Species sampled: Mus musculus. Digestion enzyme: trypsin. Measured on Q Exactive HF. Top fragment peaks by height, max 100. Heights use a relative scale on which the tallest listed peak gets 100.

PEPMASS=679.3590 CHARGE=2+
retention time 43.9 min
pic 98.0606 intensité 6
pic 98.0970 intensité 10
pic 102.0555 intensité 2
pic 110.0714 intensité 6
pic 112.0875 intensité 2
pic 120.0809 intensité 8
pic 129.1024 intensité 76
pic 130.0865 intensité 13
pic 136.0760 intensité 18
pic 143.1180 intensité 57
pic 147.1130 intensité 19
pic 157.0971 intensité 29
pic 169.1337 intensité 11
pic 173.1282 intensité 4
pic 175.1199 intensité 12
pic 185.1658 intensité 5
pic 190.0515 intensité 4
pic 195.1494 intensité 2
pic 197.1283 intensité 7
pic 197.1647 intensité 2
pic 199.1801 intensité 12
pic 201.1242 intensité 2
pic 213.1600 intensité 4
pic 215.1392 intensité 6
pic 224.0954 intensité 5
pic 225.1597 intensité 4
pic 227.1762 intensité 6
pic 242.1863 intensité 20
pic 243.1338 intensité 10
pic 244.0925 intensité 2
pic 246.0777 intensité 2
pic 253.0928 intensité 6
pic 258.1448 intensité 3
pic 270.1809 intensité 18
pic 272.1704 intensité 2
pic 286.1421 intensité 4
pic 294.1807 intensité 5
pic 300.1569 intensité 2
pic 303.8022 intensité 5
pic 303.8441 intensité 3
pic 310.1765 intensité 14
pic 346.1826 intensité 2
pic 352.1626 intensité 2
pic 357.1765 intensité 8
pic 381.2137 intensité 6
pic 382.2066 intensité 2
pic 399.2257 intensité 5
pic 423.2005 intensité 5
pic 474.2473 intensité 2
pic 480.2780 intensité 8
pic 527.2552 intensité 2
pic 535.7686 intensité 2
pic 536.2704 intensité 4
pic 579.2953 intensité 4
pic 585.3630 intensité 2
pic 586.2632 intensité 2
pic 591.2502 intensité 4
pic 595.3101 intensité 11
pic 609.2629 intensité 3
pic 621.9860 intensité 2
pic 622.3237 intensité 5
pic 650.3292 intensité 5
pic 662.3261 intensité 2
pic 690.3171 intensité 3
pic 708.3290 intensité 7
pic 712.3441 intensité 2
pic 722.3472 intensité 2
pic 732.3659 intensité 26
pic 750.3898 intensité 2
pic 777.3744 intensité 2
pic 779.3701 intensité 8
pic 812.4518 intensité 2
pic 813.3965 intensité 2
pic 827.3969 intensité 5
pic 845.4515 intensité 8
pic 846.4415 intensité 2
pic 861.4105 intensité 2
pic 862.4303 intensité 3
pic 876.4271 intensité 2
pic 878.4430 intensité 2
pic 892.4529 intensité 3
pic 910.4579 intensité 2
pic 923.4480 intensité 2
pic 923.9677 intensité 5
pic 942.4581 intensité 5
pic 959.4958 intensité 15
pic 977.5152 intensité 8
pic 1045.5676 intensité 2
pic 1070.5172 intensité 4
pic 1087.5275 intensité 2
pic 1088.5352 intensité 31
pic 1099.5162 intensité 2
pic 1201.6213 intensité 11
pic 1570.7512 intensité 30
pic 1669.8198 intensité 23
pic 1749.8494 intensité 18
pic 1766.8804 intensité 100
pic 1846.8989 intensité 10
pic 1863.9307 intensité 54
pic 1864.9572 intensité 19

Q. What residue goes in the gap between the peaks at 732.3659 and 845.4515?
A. A difference of 113.0856 is observed; it matches leucine or isoleucine (L/I), residue mass 113.0841.

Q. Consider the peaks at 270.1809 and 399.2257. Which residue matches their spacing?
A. The distance between the peaks is 129.0448, which fits the residue mass of glutamate (E), 129.0426.

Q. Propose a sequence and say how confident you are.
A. (+43.01)-IIENLHDVAYK
Certainty: probable, 85%

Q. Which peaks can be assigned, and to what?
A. y1 at 147.1130, y2 at 310.1765, y3 at 381.2137, y4 at 480.2780, y5 at 595.3101, y6 at 732.3659, y7 at 845.4515, y8 at 959.4958, y9 at 1088.5352, y10 at 1201.6213, b1 at 157.0971, b2 at 270.1809, b3 at 399.2257, b6 2+ at 382.2066, b7 at 878.4430, b8 at 977.5152, y1-NH3 at 130.0865, y8-NH3 at 942.4581, y9-H2O at 1070.5172, y9-H2O 2+ at 535.7686, b7-NH3 at 861.4105, a1 at 129.1024, a2 at 242.1863, internal-DVA at 286.1421, internal-HDV at 352.1626, internal-IEN at 357.1765, internal-HDVA at 423.2005, imm E at 102.0555, imm H at 110.0714, imm Y at 136.0760

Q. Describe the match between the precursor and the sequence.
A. Calc. m/z 679.3592, error -0.2 ppm.